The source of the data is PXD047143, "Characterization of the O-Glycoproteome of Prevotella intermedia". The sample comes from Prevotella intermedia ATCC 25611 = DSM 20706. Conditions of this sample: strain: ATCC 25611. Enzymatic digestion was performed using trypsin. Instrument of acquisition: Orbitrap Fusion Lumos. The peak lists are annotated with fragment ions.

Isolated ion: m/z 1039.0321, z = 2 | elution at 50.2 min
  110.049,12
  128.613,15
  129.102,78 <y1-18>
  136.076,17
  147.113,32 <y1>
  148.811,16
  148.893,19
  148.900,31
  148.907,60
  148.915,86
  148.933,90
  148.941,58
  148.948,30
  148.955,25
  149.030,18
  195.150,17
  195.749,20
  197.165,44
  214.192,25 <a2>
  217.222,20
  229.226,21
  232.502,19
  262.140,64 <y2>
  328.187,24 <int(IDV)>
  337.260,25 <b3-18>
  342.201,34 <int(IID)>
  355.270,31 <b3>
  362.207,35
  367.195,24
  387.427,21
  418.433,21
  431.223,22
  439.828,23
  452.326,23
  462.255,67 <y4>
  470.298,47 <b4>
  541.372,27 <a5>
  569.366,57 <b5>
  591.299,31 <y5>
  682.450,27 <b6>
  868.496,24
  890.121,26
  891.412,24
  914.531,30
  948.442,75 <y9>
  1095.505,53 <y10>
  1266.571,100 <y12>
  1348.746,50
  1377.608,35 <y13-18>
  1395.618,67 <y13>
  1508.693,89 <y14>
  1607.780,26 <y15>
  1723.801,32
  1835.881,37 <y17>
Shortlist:
  KIIDVLEGNFGGGWESLDK (0.99)
Molecular formula: C94H145N23O30; Theoretical neutral mass: 2076.0528 Da; Error: -1.5 ppm; Intensity explained: 52%; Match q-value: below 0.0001